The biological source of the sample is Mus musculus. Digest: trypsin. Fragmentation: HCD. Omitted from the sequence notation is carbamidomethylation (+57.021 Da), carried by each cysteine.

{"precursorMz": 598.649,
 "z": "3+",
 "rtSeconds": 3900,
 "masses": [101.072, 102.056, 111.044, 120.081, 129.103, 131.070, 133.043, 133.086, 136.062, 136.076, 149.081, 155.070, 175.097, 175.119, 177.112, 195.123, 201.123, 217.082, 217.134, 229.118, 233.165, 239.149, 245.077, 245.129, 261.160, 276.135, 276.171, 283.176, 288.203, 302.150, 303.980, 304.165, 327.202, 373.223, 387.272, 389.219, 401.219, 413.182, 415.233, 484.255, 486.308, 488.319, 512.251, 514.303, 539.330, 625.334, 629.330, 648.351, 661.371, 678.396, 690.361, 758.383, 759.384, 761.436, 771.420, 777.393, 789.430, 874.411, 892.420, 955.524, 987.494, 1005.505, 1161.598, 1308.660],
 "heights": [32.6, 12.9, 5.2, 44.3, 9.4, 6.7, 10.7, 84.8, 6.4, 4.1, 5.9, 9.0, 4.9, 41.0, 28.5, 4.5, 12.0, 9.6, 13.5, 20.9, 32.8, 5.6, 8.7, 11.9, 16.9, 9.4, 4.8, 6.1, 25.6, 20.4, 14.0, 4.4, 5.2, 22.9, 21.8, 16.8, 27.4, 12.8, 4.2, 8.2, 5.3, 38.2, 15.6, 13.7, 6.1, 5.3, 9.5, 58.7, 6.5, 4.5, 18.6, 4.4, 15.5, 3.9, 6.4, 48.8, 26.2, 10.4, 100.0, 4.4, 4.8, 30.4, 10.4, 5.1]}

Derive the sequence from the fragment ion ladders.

Converting the precursor at m/z 598.649 (3+) to neutral mass gives 1792.925 Da.

y fragments, read from the C-terminus, starting with one water and one proton (19.018):
y1 175.119: +156.101 = R
y2 288.203: +113.084 = L/I
y3 387.272: +99.069 = V
y4 488.319: +101.047 = T
y5 648.351: +160.032 = C(+57.02)
y6 777.393: +129.042 = E
y7 892.420: +115.027 = D
y8 1005.505: +113.085 = L/I
y? 1161.598: +156.093 = a gap consistent with R, or G + V
y? 1308.660: +147.062 = F
Last y -> MH+ (whole peptide): 485.27 = unidentified residues

With a proton (1.007) as the starting point, the b ladder from the N-terminus reads:
b2 261.160: +260.153 = a gap consistent with F + L/I
b3 389.219: +128.059 = Q
b? 690.361: +301.142 = unidentified residues
b? 789.430: +99.069 = V

b 389.219 plus y 1308.660 differs from the neutral mass plus two protons by 97.06 = P
b 690.361 plus y 1161.598 differs from the neutral mass plus two protons by 57.02 = G

What the steps support is [260.153 Da]QPFGVLDECTVLR; they leave the rest open. Leu and Ile weigh the same, so both are written L.

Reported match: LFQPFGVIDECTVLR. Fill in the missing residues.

LF accounts for the 260.153 gap (calc. 260.152).
Whole peptide: calculated 1792.918 Da, measured 1792.925.

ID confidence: very high
What each peak is: 175.119 is y1 +R, 288.203 is y2 +L, 387.272 is y3 +V, 488.319 is y4 +T, 648.351 is y5 +C, 777.393 is y6 +E, 892.420 is y7 +D, 1005.505 is y8 +I, 1161.598 is y10 +GV, 1308.660 is y11 +F, 261.160 is b2 +LF, 389.219 is b3 +Q, 690.361 is b6 +PFG, 789.430 is b7 +V, 759.384 is y6-H2O, 874.411 is y7-H2O, 987.494 is y8-H2O, 758.383 is y13-H2O 2+, 771.420 is b7-H2O, 233.165 is a2, 761.436 is a7, 201.123 is int. TV, 217.082 is int. DE-CO, 217.134 is int. PF-CO, 229.118 is int. ID, 245.077 is int. DE, 245.129 is int. PF, 276.135 is int. FQ, 302.150 is int. PFG, 304.165 is int. FGV, 401.219 is int. PFGV, 514.303 is int. PFGVI, 629.330 is int. PFGVID, 101.072 is imm. Q, 102.056 is imm. E, 120.081 is imm. F, 133.043 is imm. C(cam)